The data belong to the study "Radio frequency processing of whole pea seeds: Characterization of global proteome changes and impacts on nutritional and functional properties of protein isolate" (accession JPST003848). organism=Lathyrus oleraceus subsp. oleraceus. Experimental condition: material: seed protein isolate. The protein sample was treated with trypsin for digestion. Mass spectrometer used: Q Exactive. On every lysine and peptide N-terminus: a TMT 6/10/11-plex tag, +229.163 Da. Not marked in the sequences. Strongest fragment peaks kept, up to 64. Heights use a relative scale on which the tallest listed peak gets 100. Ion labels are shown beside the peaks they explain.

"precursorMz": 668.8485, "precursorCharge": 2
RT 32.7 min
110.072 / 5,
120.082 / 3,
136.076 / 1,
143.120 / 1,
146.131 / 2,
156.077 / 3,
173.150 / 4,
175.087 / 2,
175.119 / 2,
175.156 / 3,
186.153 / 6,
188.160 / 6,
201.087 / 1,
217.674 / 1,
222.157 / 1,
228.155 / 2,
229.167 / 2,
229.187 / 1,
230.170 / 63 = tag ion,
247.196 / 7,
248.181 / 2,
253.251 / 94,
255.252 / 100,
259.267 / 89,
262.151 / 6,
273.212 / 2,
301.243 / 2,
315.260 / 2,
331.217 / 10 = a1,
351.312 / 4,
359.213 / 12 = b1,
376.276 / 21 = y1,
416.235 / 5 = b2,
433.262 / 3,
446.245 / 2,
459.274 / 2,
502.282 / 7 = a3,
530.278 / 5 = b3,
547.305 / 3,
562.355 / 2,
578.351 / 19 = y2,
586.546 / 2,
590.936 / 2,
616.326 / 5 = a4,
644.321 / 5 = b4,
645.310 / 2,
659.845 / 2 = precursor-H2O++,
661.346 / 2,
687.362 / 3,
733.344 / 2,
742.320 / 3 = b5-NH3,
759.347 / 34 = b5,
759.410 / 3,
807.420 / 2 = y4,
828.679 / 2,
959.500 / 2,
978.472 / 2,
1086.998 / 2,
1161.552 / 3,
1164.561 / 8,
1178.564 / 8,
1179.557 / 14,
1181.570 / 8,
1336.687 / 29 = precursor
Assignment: EGNNDW(+15.99)K
Confidence: 90%
Modified residues: oxidation on W6 | Molecular formula: C52[13C]8H91N13[15N]2O19 | Calculated mass: 1335.6825 Da | Mass error: -0.0 ppm | Intensity explained: 34% | Bonds covered: 6 of 6 | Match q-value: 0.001 | Protein match: Uncharacterized protein (KIW84_076665, A0A9D5A3S9) | Location: 107-113 | Measured neutral mass: 1335.682 Da | Order not fixed by the main ion series: none